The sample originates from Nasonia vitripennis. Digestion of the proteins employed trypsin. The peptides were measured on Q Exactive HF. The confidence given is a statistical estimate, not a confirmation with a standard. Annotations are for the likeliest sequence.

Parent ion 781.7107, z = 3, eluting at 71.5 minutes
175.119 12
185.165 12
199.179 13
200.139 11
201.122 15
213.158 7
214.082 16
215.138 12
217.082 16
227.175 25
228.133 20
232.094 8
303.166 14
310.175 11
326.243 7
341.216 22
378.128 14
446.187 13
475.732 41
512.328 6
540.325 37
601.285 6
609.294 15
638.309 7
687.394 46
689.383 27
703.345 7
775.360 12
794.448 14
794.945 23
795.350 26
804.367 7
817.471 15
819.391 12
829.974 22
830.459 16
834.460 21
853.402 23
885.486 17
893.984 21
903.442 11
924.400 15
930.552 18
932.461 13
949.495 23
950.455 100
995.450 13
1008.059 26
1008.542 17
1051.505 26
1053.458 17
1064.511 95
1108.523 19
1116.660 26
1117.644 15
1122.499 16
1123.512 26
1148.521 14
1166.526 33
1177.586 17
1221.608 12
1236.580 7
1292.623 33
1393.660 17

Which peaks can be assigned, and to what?
y_2+	310.175
y_5+	638.309
y_7+	853.402
y_8+	950.455
y_8++	475.732
y_9+	1051.505
y_10+	1166.526
b_6+	540.325
b_7+	687.394
b_8+	834.460
b_9+	949.495
b_10+	1064.511
b_11+	1177.586
b_12+	1292.623
b_13+	1393.660
y_10-H2O+	1148.521
b_9-NH3+	932.461
a_6+	512.328
DT internal	217.082
GGI internal	228.133
FDD internal	378.128

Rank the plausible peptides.
RGVGGIFFDDLDTPSQQEAYK [very high, 99%]
Another precursor seems to contribute: SSGVDIQAGDSLVSVIKPAVSSTK (3+, m/z 782.42): b_3+ 232.094, b_5+ 446.187, y_7+ 689.383, y_8+ 817.471, y_11+ 1116.660